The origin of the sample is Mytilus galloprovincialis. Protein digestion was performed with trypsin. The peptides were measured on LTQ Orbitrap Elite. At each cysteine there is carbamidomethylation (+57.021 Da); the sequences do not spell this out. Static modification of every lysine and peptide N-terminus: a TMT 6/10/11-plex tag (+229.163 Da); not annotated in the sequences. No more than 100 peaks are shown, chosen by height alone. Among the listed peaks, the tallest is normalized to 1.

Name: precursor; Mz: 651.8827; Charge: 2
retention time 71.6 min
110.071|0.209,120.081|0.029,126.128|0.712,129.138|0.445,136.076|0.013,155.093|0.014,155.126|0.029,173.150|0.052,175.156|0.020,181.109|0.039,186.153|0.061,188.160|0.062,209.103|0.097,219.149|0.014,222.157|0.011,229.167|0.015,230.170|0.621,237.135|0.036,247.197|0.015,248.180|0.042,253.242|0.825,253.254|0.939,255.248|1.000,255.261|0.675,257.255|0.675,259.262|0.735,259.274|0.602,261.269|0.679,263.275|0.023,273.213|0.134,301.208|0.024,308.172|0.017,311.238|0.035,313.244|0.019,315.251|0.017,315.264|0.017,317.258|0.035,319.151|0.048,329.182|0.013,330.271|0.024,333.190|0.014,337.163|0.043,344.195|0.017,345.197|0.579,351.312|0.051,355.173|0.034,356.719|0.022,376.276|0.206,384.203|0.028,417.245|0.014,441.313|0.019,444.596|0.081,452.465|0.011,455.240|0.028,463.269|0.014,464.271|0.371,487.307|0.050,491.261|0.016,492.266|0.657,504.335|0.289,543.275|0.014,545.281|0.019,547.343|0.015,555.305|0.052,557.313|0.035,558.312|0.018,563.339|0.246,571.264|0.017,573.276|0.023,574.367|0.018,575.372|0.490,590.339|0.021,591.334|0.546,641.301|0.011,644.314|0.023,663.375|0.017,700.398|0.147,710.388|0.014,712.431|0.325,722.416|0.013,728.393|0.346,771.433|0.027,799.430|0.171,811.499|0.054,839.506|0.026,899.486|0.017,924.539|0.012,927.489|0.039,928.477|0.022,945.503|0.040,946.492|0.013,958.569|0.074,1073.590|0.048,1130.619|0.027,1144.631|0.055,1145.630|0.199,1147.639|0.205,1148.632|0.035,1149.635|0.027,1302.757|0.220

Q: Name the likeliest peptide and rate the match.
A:
1. DFVHAQK (prob. 99%)

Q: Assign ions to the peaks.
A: 126.13 [reporter ion]; 492.27 [b2+]; 230.17 [intact tag]; 345.20 [b1+]; 591.33 [b3+]; 575.37 [y3+]; 129.14 [reporter ion]; 464.27 [a2+]; 728.39 [b4+]; 712.43 [y4+]; 504.34 [y2+]; 563.34 [a3+]; 1302.76 [p+]; 110.07 [immonium H]; 376.28 [y1+]; 799.43 [b5+]; 700.40 [a4+]; 958.57 [y6+]; 811.50 [y5+]; 487.31 [y2-NH3+]; 337.16 [HAQ internal]; 927.49 [b6+]; 120.08 [immonium F]; 384.20 [FVH internal]; 455.24 [b6-H2O++]; 771.43 [a5+]; 356.72 [y4++]; 308.17 [VHA internal]; 710.39 [b4-H2O+]